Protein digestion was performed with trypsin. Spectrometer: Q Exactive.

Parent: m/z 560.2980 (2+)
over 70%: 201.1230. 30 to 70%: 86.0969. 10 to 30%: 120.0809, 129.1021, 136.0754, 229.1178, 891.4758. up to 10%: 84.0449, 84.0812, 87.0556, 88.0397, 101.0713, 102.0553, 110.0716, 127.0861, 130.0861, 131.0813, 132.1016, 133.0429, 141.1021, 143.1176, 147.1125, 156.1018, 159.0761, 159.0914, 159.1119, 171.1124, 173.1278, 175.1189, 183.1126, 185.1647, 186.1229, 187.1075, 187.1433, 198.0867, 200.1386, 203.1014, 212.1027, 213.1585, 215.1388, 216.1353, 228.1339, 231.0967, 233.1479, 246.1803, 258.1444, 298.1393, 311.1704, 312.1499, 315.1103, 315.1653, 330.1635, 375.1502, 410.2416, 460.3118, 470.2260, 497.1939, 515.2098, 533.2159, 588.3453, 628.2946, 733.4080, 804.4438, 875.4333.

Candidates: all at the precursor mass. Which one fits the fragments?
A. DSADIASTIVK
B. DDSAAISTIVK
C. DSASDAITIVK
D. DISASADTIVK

DISASADTIVK, choice D. b and y ion matches: 3 for A, 3 for B, 3 for C and 7 for D.

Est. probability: 99%
Annotated peaks: 84.0812 is Imm-K-NH3, 86.0969 is Imm-L/I, 88.0397 is a1, 129.1021 is y1-H2O, 130.0861 is y1-NH3, 131.0813 is SA-CO internal, 147.1125 is y1, 159.0761 is SA internal, 185.1647 is IV-CO internal, 187.1433 is TI-CO internal, 201.1230 is a2, 213.1585 is IV internal, 215.1388 is TI internal, 229.1178 is b2, 246.1803 is y2, 298.1393 is b3-H2O, 330.1635 is DTI internal, 375.1502 is SADT internal, 460.3118 is y4, 733.4080 is y7, 804.4438 is y8, 891.4758 is y9